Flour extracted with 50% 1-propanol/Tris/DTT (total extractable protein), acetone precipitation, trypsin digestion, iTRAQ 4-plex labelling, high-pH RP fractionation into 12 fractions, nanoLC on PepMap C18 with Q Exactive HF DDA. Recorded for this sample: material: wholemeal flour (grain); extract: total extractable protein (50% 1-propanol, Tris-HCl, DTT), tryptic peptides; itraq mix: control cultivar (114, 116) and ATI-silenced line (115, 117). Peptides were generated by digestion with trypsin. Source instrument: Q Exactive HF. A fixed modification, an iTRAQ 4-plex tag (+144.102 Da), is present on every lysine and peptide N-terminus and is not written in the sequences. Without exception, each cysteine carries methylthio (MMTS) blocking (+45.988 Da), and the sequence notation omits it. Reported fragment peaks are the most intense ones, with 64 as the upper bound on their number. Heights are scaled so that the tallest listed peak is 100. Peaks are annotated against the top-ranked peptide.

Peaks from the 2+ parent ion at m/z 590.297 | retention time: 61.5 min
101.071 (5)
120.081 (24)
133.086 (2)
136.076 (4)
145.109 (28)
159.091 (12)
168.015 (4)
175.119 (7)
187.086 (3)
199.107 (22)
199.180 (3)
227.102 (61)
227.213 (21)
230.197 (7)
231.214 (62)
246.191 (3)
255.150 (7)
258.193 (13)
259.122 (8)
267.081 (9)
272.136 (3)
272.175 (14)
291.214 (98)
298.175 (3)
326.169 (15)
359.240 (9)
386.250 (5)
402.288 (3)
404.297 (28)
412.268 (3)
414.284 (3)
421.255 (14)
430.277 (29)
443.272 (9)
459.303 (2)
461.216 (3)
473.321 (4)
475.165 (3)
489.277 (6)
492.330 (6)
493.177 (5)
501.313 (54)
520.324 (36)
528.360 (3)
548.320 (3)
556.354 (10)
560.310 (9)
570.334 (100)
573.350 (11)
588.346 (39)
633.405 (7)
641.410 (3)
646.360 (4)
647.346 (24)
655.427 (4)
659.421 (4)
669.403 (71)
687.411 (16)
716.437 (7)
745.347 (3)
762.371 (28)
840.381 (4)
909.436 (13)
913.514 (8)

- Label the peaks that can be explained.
  168.015 [y1+ +C], 267.081 [y2+ +V], 493.177 [y4+ +PE], 258.193 [b1+ +L], 359.240 [b2+ +T], 430.277 [b3+ +A], 501.313 [b4+ +A], 588.346 [b5+ +S], 687.411 [b6+ +V], 913.514 [b8+ +PE], 475.165 [y4-H2O+], 412.268 [b3-H2O+], 570.334 [b5-H2O+], 669.403 [b6-H2O+], 230.197 [a1+], 473.321 [a4+], 659.421 [a6+], 326.169 [internal VPE], 145.109 [intact tag]

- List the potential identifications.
  LTAASVPEVC - almost certain, 99%

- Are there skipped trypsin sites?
  Missed sites: 0.